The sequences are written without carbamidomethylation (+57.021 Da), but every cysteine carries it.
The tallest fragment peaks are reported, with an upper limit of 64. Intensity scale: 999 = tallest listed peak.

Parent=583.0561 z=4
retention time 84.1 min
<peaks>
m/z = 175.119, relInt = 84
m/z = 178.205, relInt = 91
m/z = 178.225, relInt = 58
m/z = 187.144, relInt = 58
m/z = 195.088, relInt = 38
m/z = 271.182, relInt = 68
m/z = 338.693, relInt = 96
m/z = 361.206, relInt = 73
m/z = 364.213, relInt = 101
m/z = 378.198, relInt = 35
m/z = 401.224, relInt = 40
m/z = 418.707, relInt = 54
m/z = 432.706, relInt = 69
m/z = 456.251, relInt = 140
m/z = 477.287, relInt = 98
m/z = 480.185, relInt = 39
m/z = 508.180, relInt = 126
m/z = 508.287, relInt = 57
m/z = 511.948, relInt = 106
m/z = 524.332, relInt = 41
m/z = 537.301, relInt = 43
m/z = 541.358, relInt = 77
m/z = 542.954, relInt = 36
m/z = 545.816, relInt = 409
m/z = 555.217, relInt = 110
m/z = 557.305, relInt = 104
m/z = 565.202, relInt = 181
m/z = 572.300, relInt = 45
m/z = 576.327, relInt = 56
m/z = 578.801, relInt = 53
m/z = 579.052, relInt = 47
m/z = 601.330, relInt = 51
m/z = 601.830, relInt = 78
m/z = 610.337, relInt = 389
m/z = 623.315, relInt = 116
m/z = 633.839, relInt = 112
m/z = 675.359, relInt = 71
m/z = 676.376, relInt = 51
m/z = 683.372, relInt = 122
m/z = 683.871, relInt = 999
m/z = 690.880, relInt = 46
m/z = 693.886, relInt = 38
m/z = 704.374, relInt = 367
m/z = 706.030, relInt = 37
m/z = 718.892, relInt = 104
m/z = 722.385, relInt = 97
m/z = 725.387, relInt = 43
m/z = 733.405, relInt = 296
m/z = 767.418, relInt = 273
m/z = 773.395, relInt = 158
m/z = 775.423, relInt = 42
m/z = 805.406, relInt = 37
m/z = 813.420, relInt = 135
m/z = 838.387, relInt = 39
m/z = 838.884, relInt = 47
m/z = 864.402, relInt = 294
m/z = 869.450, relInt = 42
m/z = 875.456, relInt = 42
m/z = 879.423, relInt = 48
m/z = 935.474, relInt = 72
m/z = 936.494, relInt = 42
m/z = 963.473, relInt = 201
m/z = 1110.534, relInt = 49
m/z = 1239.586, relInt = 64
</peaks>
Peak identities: y1 = 175.12, y4 = 541.36, y4 2+ = 271.18, y8 2+ = 477.29, y9 2+ = 545.82, y9 3+ = 364.21, y10 2+ = 610.34, y11 2+ = 683.87, y11 3+ = 456.25, y12 2+ = 733.41, y13 2+ = 813.42, b5 = 557.31, b6 = 704.37, b7 = 864.40, b7 2+ = 432.71, b8 = 963.47, b9 = 1110.53, b10 = 1239.59, b14 2+ = 838.39, y4-NH3 = 524.33, y9-NH3 2+ = 537.30, y10-H2O 2+ = 601.33, y11-NH3 2+ = 675.36, a2 = 187.14, a6 = 676.38, a8 = 935.47, prec-NH3 4+ = 578.80, prec-NH3 4+ isotope = 579.05, b14 2+ isotope = 838.88
Sequence: TIRDAFCVFEHNQGLPLRR (prob. 99%)
Modified residues: only the fixed ones
Calculated monoisotopic mass: 2328.1910 Da
Mass error: +1.9 ppm
Bond coverage: 10 of 18
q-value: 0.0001
Measured neutral mass: 2328.195 Da

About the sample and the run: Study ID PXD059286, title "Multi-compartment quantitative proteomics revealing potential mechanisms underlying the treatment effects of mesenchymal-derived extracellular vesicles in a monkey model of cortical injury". The sample was sourced from Macaca mulatta. Sample conditions: material: depleted plasma; health: cortical injury of primary motor cortex; time: 14 days after injury (before second infusion). Protein digestion was performed with trypsin. Note that the data were acquired on Orbitrap Fusion Lumos with HCD fragmentation.